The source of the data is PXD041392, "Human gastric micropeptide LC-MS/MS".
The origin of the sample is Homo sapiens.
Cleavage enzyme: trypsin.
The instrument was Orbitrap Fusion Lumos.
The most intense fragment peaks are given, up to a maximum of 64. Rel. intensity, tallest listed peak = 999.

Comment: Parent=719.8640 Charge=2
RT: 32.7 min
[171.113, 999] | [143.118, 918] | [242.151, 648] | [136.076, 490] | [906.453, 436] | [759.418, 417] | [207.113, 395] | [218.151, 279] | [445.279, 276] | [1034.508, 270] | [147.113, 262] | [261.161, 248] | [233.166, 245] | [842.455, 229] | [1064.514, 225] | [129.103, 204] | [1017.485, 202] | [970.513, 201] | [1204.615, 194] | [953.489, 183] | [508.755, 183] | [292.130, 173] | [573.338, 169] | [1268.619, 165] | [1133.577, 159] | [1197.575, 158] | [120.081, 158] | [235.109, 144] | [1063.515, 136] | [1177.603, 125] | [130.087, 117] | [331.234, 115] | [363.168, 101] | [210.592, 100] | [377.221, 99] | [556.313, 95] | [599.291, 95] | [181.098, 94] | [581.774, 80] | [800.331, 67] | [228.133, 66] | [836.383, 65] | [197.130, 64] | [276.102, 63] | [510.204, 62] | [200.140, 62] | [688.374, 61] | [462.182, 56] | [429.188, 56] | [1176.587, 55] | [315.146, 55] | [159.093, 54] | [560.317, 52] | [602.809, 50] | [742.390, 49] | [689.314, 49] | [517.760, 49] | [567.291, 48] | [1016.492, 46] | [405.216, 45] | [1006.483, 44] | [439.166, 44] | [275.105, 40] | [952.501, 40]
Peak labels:
- 129.10: y1-H2O+
- 130.09: y1-NH3+
- 136.08: imm(Y)
- 143.12: a2+
- 147.11: y1+
- 159.09: imm(W)
- 171.11: b2+
- 200.14: y2-H2O+
- 207.11: AY-CO internal
- 218.15: y2+
- 228.13: NL internal
- 235.11: AY internal
- 242.15: b3+
- 276.10: QM[+15.9949] internal
- 292.13: YQ internal
- 315.15: WQ internal
- 331.23: y3+
- 363.17: AYQ internal
- 377.22: a4+
- 405.22: b4+
- 429.19: WQN internal
- 439.17: YQM[+15.9949] internal
- 445.28: y4+
- 462.18: QM[+15.9949]W internal
- 510.20: AYQM[+15.9949] internal
- 517.76: y8++
- 556.31: y5-NH3+
- 567.29: y9-CH4SO++
- 573.34: y5+
- 599.29: y9++
- 742.39: y6-NH3+
- 759.42: y6+
- 842.46: y7-CH4SO+
- 906.45: y7+
- 970.51: y8-CH4SO+
- 1017.49: y8-NH3+
- 1034.51: y8+
- 1133.58: y9-CH4SO+
- 1197.58: y9+
- 1204.62: y10-CH4SO+
- 1268.62: y10+
Assignment: AVAYQM[+15.9949]WQNLAK
How sure: 99%
Lower-ranked matches: nothing close
Calculated mass: 1437.7075 Da; Bond coverage: 10 of 11; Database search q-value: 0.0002; Source protein: Marginal zone B- and B1-cell-specific protein (MZB1, Q8WU39); Protein positions: 55-66; Organism: Homo sapiens